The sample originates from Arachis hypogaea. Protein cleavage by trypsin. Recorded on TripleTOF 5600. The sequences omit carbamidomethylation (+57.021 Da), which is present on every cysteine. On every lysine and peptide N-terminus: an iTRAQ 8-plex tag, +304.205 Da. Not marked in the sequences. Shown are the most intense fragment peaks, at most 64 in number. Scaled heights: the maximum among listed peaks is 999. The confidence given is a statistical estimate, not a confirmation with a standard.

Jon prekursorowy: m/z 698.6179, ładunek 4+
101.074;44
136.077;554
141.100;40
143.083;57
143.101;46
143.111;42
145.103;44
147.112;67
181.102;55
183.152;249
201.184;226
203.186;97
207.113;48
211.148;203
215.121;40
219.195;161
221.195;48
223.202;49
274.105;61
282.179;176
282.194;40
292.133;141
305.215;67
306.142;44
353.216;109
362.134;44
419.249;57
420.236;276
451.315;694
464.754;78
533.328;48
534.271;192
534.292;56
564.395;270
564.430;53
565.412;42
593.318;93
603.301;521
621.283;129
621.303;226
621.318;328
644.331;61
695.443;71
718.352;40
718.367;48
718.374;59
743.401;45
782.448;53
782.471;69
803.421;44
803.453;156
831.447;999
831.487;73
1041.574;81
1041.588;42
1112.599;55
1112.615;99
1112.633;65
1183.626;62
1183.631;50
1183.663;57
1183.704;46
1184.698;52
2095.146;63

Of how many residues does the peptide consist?
20 amino acid residues.

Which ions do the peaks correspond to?
mz,ion
451.32,y1 +K
564.40,y2 +I
695.44,y3 +M
782.47,y4 +S
420.24,b1 +D
534.29,b2 +N
621.32,b3 +S
718.37,b4 +P
831.45,b5 +L
1041.59,b7 +PI
1112.63,b8 +A
1183.66,b9 +A
464.75,y5-NH3²⁺
603.30,b3-H2O
593.32,a3
803.45,a5
274.11,internal-SGE
282.18,internal-PIA
353.22,internal-PIAA
136.08,immonium Y
305.22,whole tag

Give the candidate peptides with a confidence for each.
DNSPLPIAAYQVSGEYSMIK
Est. probability: 99%

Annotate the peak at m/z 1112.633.
m/z 1112.633, ion b8, the first 8 residues (DNSPLPIA), charge 1+.